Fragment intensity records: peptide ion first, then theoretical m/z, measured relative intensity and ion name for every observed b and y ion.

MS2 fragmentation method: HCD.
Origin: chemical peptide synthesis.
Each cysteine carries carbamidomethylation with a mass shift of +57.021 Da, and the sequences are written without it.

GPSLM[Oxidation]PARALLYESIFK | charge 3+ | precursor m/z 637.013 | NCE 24
ion 147.113: 42 <y1>
ion 155.081: 182 <b2>
ion 242.114: 164 <b3>
ion 294.181: 67 <y2>
ion 355.198: 80 <b4>
ion 393.705: 23 <y6++>
ion 407.265: 9 <y3>
ion 413.716: 31 <b8++>
ion 449.234: 70 <b9++>
ion 450.247: 34 <y7++>
ion 494.297: 42 <y4>
ion 502.233: 148 <b5>
ion 505.776: 193 <b10++>
ion 562.318: 172 <b11++>
ion 620.358: 38 <y10++>
ion 623.340: 59 <y5>
ion 643.850: 34 <b12++>
ion 655.877: 23 <y11++>
ion 670.323: 6 <b7>
ion 704.403: 999 <y12++>
ion 708.371: 24 <b13++>
ion 751.887: 22 <b14++>
ion 777.921: 665 <y13++>
ion 786.403: 196 <y6>
ion 808.429: 7 <b15++>
ion 834.463: 298 <y14++>
ion 877.979: 826 <y15++>
ion 881.963: 13 <b16++>
ion 897.461: 30 <b9>
ion 899.487: 166 <y7>
ion 926.505: 9 <y16++>
ion 1010.545: 24 <b10>
ion 1012.571: 19 <y8>
ion 1083.609: 16 <y9>
ion 1123.629: 16 <b11>

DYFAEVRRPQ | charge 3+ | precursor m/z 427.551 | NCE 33
ion 147.076: 55 <y1>
ion 244.129: 55 <y2>
ion 278.669: 3 <y4++>
ion 279.098: 35 <b2>
ion 328.204: 170 <y5++>
ion 392.725: 29 <y6++>
ion 400.230: 16 <y3>
ion 426.166: 2 <b3>
ion 428.243: 425 <y7++>
ion 501.778: 999 <y8++>
ion 556.331: 2 <y4>
ion 583.309: 36 <y9++>

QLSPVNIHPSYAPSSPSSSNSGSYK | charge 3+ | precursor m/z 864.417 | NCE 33
ion 147.113: 130 <y1>
ion 242.150: 510 <b2>
ion 310.176: 108 <y2>
ion 329.182: 220 <b3>
ion 397.208: 87 <y3>
ion 454.230: 187 <y4>
ion 507.230: 310 <y10++>
ion 541.262: 184 <y5>
ion 550.746: 89 <y11++>
ion 642.789: 196 <y13++>
ion 655.305: 145 <y6>
ion 742.337: 172 <y7>
ion 829.369: 310 <y8>
ion 916.401: 289 <y9>
ion 920.411: 56 <y18++>
ion 1013.453: 999 <y10>
ion 1033.974: 59 <y20++>
ion 1083.509: 58 <y21++>
ion 1100.485: 255 <y11>
ion 1132.035: 136 <y22++>
ion 1175.551: 148 <y23++>
ion 1187.517: 201 <y12>
ion 1284.570: 668 <y13>
ion 1355.607: 118 <y14>
ion 1605.703: 49 <y16>
ion 1702.755: 307 <y17>

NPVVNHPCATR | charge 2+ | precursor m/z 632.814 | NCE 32
ion 175.119: 119 <y1>
ion 212.103: 371 <b2>
ion 311.171: 636 <b3>
ion 410.240: 125 <b4>
ion 507.234: 73 <y4>
ion 527.267: 100 <y9++>
ion 575.793: 335 <y10++>
ion 604.287: 999 <y5>
ion 741.346: 367 <y6>
ion 855.389: 828 <y7>
ion 954.457: 989 <y8>
ion 1053.526: 239 <y9>

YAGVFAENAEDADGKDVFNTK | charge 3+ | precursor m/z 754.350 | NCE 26
ion 147.113: 20 <y1>
ion 235.108: 317 <b2>
ion 248.160: 38 <y2>
ion 292.129: 375 <b3>
ion 362.203: 44 <y3>
ion 391.198: 153 <b4>
ion 454.745: 23 <y8++>
ion 509.272: 58 <y4>
ion 512.259: 7 <y9++>
ion 538.266: 31 <b5>
ion 547.777: 24 <y10++>
ion 605.291: 20 <y11++>
ion 608.340: 48 <y5>
ion 669.812: 26 <y12++>
ion 705.331: 43 <y13++>
ion 723.367: 43 <y6>
ion 738.346: 6 <b7>
ion 762.352: 132 <y14++>
ion 826.874: 199 <y15++>
ion 851.462: 7 <y7>
ion 862.392: 393 <y16++>
ion 908.484: 56 <y8>
ion 923.426: 9 <b9>
ion 935.926: 999 <y17++>
ion 985.461: 60 <y18++>
ion 1013.971: 428 <y19++>
ion 1023.511: 32 <y9>
ion 1049.490: 105 <y20++>
ion 1094.548: 35 <y10>
ion 1209.575: 38 <y11>
ion 1338.617: 38 <y12>
ion 1409.654: 13 <y13>
ion 1523.697: 10 <y14>
ion 1652.740: 4 <y15>

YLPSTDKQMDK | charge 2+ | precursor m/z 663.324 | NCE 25
ion 147.113: 16 <y1>
ion 262.140: 13 <y2>
ion 277.155: 98 <b2>
ion 393.180: 5 <y3>
ion 433.208: 4 <y7++>
ion 476.724: 9 <y8++>
ion 521.239: 6 <y4>
ion 525.250: 999 <y9++>
ion 581.792: 41 <y10++>
ion 649.334: 18 <y5>
ion 764.361: 8 <y6>
ion 865.408: 18 <y7>
ion 952.440: 25 <y8>
ion 1049.493: 276 <y9>
ion 1064.508: 5 <b9>
ion 1179.535: 13 <b10>

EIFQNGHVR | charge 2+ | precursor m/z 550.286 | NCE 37
ion 175.119: 363 <y1>
ion 243.134: 243 <b2>
ion 274.187: 143 <y2>
ion 291.659: 23 <y5++>
ion 355.688: 20 <y6++>
ion 411.246: 89 <y3>
ion 429.222: 125 <y7++>
ion 468.268: 328 <y4>
ion 582.311: 791 <y5>
ion 710.369: 590 <y6>
ion 857.438: 999 <y7>
ion 970.522: 21 <y8>

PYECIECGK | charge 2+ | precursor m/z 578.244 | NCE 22
ion 147.113: 102 <y1>
ion 204.134: 84 <y2>
ion 261.123: 588 <b2>
ion 364.165: 206 <y3>
ion 390.166: 323 <b3>
ion 493.208: 196 <y4>
ion 529.718: 110 <y8++>
ion 550.197: 109 <b4>
ion 606.292: 134 <y5>
ion 663.281: 79 <b5>
ion 766.322: 419 <y6>
ion 792.323: 111 <b6>
ion 895.365: 999 <y7>
ion 1058.428: 342 <y8>

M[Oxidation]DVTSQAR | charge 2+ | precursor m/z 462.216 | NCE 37
ion 175.119: 219 <y1>
ion 246.156: 71 <y2>
ion 263.070: 289 <b2>
ion 362.138: 131 <b3>
ion 374.215: 92 <y3>
ion 461.247: 368 <y4>
ion 562.294: 999 <y5>
ion 661.363: 355 <y6>
ion 776.390: 186 <y7>

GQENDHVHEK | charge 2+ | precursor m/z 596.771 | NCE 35
ion 147.113: 428 <y1>
ion 186.087: 999 <b2>
ion 276.155: 354 <y2>
ion 315.130: 124 <b3>
ion 325.174: 64 <y5++>
ion 413.214: 961 <y3>
ion 439.709: 80 <y7++>
ion 459.197: 79 <b8++>
ion 504.231: 172 <y8++>
ion 512.283: 309 <y4>
ion 523.718: 28 <b9++>
ion 544.200: 26 <b5>
ion 568.260: 28 <y9++>
ion 649.342: 495 <y5>
ion 681.259: 243 <b6>
ion 764.369: 254 <y6>
ion 780.327: 307 <b7>
ion 878.411: 431 <y7>
ion 917.386: 187 <b8>
ion 1007.454: 578 <y8>
ion 1046.429: 102 <b9>